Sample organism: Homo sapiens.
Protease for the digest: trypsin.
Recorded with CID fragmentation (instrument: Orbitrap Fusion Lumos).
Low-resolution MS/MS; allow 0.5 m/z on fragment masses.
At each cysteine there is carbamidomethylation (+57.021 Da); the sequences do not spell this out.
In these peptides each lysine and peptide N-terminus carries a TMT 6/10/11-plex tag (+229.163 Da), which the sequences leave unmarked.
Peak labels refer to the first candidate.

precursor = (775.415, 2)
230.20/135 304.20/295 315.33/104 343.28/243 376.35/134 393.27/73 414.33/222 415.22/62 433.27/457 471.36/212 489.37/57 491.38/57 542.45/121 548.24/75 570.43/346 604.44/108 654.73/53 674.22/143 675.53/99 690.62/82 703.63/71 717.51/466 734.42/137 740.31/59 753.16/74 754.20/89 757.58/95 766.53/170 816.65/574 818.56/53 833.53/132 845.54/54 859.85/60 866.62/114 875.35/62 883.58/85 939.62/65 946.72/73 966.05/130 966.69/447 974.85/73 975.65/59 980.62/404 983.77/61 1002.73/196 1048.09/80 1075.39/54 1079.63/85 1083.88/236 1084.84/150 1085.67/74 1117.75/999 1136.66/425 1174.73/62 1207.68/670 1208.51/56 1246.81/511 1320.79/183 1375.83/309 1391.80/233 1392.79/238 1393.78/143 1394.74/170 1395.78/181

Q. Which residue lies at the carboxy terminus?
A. Arginine [R].

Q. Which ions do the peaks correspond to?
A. y2+ +ER at 304.20, y3+ +E at 433.27, y4+ +D at 548.24, y5+ +W at 734.42, y6+ +V at 833.53, y7+ +F at 980.62, y8+ +V at 1079.63, y9+ +G at 1136.66, y10+ +A at 1207.68, y10++ at 604.44, b1+ +L at 343.28, b2+ +A at 414.33, b3+ +G at 471.36, b4+ +V at 570.43, b5+ +F at 717.51, b6+ +V at 816.65, b7+ +W at 1002.73, b8+ +D at 1117.75, b9+ +E at 1246.81, b10+ +E at 1375.83, a1+ at 315.33, a4+ at 542.45, parent-H2O++ at 766.53, y10+ isotope at 1208.51

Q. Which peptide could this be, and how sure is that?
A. LAGVFVWDEER (near certain)